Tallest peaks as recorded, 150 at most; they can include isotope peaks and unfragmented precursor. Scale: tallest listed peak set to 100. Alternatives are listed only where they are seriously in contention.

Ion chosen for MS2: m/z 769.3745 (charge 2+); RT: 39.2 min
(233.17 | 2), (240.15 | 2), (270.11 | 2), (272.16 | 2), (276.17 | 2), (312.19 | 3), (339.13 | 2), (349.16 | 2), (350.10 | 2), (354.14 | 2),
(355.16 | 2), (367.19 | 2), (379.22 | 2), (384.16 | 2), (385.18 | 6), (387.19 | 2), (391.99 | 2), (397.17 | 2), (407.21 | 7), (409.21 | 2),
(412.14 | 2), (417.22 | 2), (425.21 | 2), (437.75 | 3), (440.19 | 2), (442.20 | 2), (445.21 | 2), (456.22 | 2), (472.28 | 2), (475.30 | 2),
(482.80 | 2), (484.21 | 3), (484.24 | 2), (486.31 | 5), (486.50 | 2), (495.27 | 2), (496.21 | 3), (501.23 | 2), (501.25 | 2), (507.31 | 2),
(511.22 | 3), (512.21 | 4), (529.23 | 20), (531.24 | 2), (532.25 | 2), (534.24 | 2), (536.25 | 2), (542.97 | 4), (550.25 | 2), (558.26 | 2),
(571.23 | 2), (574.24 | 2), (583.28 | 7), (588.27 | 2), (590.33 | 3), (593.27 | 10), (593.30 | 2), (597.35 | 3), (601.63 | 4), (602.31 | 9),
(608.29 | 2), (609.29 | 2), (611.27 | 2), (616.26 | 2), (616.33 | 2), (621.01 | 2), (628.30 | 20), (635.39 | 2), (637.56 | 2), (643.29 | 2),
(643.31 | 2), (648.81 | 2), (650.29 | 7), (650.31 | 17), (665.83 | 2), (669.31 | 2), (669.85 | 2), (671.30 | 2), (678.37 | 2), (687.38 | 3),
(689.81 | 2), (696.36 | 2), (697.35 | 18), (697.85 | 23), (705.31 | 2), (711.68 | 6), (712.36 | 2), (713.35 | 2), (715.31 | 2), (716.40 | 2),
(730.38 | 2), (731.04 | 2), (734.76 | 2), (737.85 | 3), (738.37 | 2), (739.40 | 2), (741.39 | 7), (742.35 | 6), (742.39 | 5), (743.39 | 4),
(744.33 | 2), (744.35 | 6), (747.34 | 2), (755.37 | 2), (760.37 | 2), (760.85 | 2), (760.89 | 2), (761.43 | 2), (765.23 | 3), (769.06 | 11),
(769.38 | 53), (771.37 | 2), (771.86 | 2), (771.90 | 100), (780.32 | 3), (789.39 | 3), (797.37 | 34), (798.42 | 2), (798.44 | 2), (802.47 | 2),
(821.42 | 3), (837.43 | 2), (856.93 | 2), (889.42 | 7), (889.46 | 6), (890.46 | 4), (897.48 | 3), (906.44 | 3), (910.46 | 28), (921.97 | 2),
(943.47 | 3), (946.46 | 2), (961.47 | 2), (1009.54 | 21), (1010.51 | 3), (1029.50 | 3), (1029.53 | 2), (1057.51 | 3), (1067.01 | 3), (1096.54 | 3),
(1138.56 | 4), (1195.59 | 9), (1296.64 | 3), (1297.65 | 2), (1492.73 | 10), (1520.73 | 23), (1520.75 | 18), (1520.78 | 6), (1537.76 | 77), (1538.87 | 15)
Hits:
1. (+57.02)-SPTGEVIFGGETMR, high
PTMs: carbamidomethylation on the N-terminus | Chemical formula: C65H104N18O23S | Theoretical neutral mass: 1536.7242 Da | Error: +6.6 ppm | Share of listed intensity explained: 28% | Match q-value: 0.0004
Assignments:
- y7, 797.37
- y8, 910.46
- y13++ 13C, 697.85
- y9, 1009.54
- b5, 529.23
- b6, 628.30
- y13++, 697.35
- y5, 593.27
- y11, 1195.59
- y6, 650.29
- y3, 407.21
- b7, 741.39
- internal-PTGE, 385.18
- b7 13C, 742.39
- y10, 1138.56
- b7 13C2, 743.39
- y12, 1296.64
- b5-H2O, 511.22
- y7-NH3, 780.32
- y12 13C, 1297.65
- internal-TGEV, 387.19
- y12++, 648.81
- parent-H2O++, 760.37
- y4, 536.25
- internal-PTGEV, 484.24
- parent-NH3++, 760.85

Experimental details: The biological material was derived from Arabidopsis thaliana. Digestion: trypsin. The peptide ions were fragmented by CID; the mass spectrometer was timsTOF Pro.